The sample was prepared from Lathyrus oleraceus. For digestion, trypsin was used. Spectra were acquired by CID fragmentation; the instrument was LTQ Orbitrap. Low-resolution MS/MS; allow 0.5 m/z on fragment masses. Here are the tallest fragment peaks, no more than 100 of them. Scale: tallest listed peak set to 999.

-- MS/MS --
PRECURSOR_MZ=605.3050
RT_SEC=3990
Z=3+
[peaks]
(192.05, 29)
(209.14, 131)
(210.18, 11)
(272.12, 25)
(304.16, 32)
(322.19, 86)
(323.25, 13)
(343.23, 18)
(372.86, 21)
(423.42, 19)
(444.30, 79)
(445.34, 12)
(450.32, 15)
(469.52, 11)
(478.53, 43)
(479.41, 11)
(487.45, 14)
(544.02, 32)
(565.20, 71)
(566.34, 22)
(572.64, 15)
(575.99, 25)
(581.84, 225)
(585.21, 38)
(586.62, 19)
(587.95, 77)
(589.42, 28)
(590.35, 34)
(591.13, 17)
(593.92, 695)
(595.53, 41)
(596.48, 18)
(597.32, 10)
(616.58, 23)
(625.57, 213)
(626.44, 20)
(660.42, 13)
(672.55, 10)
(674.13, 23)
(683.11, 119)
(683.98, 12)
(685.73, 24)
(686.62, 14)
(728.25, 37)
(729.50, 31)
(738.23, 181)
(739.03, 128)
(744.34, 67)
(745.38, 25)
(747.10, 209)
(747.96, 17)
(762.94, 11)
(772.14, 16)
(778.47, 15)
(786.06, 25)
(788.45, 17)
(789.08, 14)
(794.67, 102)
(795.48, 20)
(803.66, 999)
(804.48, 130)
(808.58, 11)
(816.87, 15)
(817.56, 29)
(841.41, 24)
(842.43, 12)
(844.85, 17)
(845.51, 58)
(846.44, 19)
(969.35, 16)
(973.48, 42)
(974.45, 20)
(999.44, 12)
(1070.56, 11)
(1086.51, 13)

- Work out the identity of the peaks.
  272.12 = y2 +PR, 444.30 = y4 +TA, 744.34 = y6 +HY, 372.86 = y6^2, 845.51 = y7 +T, 973.48 = y8 +Q, 544.02 = y9^2 +I, 625.57 = y10^2 +Y, 683.11 = y11^2 +D, 747.10 = y12^2 +Q, 803.66 = y13^2 +L, 581.84 = y14^3 +H, 209.14 = b2 +AH, 322.19 = b3 +L, 565.20 = b5 +QD, 728.25 = b6 +Y, 841.41 = b7 +I, 685.73 = b11^2, 590.35 = y5-17, 794.67 = y13-18^2, 738.23 = y12-18^2 or y12-17^2, 445.34 = y4 M+1, 566.34 = b5 M+1, 745.38 = y6 M+1, 842.43 = b7 M+1, 846.44 = y7 M+1, 974.45 = y8 M+1

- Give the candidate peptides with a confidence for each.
  AHLQDYIQTHYTAPR
How sure: 99%

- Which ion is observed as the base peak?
  The peak at m/z 803.66 is the ion y13^2, which here means the last 13 residues (LQDYIQTHYTAPR), charge 2+.

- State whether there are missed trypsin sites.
  None.